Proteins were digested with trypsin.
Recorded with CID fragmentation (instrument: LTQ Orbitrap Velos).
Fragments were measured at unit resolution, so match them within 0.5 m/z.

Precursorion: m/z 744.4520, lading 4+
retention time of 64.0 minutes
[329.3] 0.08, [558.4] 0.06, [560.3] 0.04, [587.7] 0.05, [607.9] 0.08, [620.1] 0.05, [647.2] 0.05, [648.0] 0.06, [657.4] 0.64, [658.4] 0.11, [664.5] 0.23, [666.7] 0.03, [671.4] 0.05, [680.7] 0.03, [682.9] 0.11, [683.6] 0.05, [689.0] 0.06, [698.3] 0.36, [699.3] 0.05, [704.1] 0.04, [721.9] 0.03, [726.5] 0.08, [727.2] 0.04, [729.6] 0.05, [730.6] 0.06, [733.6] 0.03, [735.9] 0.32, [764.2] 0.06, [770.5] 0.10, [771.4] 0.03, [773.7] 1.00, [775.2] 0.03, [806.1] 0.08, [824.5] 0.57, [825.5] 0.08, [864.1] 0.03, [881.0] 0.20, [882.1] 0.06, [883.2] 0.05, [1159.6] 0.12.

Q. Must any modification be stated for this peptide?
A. Yes, it is modified: a TMT 6/10/11-plex tag on the N-terminus, a TMT 6/10/11-plex tag on K2 and a TMT 6/10/11-plex tag on K21.

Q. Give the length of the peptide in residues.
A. Peptide length = 21 residues.

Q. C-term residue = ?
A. Lysine [K].

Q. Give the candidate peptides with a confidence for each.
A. [TMT6plex]-VK[TMT6plex]LEGHELPADLPPHLIPPSK[TMT6plex]
Estimated confidence: 0.99

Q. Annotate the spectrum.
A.
mz,ion
560.3,y3
607.9,y9++
657.4,y4
658.4,y4 isotope
664.5,y10++
682.9,b8++
698.3,b15+++
721.9,y11++
735.9,b16+++
770.5,y5
771.4,y5 isotope
773.7,b17+++
824.5,b11++
881.0,b12++
1159.6,b17++